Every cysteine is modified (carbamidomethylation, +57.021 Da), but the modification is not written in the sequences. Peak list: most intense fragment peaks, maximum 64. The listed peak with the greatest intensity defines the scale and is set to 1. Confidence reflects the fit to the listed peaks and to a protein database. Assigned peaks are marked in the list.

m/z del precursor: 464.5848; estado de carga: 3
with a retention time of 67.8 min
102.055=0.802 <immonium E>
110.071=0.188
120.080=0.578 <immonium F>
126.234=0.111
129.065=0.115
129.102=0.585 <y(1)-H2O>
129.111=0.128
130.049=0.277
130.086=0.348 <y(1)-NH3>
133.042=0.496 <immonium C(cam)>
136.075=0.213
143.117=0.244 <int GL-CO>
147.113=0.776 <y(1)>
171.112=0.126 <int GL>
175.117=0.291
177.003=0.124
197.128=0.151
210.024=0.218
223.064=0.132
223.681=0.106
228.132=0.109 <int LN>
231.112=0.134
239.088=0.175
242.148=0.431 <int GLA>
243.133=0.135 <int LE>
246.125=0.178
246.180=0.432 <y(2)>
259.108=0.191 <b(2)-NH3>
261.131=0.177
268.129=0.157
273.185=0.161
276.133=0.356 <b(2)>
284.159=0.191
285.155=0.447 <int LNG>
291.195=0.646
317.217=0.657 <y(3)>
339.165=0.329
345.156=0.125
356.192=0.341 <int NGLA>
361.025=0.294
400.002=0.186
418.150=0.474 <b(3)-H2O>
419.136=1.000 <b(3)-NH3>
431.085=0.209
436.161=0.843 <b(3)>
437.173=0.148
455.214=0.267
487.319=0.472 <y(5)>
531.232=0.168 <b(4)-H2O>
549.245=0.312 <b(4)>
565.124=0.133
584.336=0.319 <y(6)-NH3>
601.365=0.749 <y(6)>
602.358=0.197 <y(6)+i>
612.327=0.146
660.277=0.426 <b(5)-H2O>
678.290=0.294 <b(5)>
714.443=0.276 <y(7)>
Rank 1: QFCLELNGLAVK
Assignment confidence: firm
PTMs: only the fixed ones; Chemical formula: C62H102N16O18S; Theoretical neutral mass: 1390.7279 Da; Bond coverage: 9 of 11; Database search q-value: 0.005; Precursor neutral mass: 1390.733 Da; Order not shown by the fragments: Q1-F2, G8-L9

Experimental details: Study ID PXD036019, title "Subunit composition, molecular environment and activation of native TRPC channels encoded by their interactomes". The study covers Mus musculus and Rattus norvegicus. Sample conditions: material: brain plasma membrane-enriched fraction; genotype: TRPC1 knockout; treatment: affinity purification with anti-TRPC1 antibodies (1A+1B); extract: solubilised in ComplexioLyte CL-91. The proteins had been digested by trypsin.